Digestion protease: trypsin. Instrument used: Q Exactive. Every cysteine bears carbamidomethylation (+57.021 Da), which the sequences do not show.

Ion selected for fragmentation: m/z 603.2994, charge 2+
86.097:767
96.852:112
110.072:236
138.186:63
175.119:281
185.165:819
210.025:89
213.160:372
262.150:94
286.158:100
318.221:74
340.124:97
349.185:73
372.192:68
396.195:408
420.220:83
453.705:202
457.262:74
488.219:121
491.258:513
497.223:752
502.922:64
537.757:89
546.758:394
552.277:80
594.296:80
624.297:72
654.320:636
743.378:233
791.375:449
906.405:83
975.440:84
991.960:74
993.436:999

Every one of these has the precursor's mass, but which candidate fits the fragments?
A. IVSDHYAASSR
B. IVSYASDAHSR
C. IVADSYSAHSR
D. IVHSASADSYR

Best fit: A

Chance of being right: 99%
Fragment assignments: y1 175.119, y2 262.150, y3 349.185, y4 420.220, y5 491.258, y6 654.320, y7 791.375, y7++ 396.195, y8 906.405, y8++ 453.705, y9 993.436, y9++ 497.223, y10++ 546.758, b2 213.160, b5 552.277, y9-H2O 975.440, y9-H2O++ 488.219, y10-H2O++ 537.757, a2 185.165, prec-H2O++ 594.296, int. SDH 340.124, imm L/I 86.097, imm H 110.072